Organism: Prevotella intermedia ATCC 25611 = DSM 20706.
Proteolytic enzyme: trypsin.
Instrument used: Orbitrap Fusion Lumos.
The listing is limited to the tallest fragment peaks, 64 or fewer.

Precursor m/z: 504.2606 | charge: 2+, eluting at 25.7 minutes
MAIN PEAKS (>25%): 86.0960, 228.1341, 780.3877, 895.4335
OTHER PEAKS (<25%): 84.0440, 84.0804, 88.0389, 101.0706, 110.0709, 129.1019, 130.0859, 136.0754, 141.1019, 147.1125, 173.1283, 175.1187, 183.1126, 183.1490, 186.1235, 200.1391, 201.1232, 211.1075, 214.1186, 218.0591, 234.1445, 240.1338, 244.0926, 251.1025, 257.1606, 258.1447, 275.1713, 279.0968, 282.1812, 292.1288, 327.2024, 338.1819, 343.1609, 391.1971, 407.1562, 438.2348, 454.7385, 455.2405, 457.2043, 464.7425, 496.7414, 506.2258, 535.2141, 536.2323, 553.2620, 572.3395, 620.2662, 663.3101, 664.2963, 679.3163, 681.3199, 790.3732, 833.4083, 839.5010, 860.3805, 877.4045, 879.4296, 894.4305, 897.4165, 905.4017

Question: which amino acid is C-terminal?
Lysine (K)

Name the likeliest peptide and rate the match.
{"INVQDYQK": "99%"}

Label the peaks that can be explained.
  84.0440 immonium Q-NH3
  84.0804 immonium K-NH3
  86.0960 immonium L/I
  88.0389 immonium D
  101.0706 immonium Q
  129.1019 y1-H2O
  130.0859 y1-NH3
  136.0754 immonium Y
  147.1125 y1
  186.1235 internal-NV-CO
  200.1391 a2
  211.1075 b2-NH3
  214.1186 internal-NV
  228.1341 b2
  244.0926 internal-QD
  251.1025 internal-DY-CO
  257.1606 y2-H2O
  258.1447 y2-NH3
  275.1713 y2
  279.0968 internal-DY
  292.1288 internal-YQ
  327.2024 b3
  343.1609 internal-VQD
  407.1562 internal-QDY
  438.2348 y3
  457.2043 internal-NVQD
  506.2258 internal-VQDY
  535.2141 internal-QDYQ
  536.2323 y4-NH3
  553.2620 y4
  663.3101 y5-H2O
  664.2963 y5-NH3
  681.3199 y5
  780.3877 y6
  877.4045 y7-NH3
  894.4305 y7

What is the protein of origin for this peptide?
Peptidylprolyl isomerase (CUC04_10135, A0A2G9ID54), residues 53 to 60 (other genes whose proteins hold it: 12).

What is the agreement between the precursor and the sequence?
Since the calculated m/z is 504.2615, the error works out to -1.7 ppm.